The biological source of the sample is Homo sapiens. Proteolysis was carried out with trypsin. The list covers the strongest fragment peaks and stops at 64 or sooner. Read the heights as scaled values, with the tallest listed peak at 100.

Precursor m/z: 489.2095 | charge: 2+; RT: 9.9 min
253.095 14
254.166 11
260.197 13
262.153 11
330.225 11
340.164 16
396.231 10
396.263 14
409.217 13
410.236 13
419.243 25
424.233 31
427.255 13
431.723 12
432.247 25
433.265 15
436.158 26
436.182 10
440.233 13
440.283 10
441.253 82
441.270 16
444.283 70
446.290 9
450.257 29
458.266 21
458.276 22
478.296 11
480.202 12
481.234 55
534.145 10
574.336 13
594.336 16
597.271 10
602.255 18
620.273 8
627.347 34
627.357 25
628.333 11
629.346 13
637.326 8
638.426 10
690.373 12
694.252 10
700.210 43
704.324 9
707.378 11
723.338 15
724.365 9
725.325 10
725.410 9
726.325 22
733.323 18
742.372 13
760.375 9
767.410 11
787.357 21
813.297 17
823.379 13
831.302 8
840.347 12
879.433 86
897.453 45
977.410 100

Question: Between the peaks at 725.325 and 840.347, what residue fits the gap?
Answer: It works out to 115.022, which fits aspartate (D) (residue mass 115.027).

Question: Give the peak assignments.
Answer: 260.197 [y2 +IK]; 444.283 [y4 +PS]; 725.325 [y7 +GGS(ph)]; 840.347 [y8 +D]; 253.095 [b2 +HD]; 534.145 [b5 +GGS(ph)]; 831.302 [b8 +PSI]; 427.255 [y4-NH3]; 627.347 [y7-H3PO4]; 742.372 [y8-H3PO4]; 436.158 [b5-H3PO4]; 700.210 [b7-H2O]; 733.323 [b8-H3PO4]; 813.297 [b8-H2O]; 480.202 [prec-H2O²⁺]; 977.410 [prec]

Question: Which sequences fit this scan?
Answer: HDGGS(ph)PSIK
Estimated confidence: 0.99

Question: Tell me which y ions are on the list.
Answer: y2, y4, y7 and y8.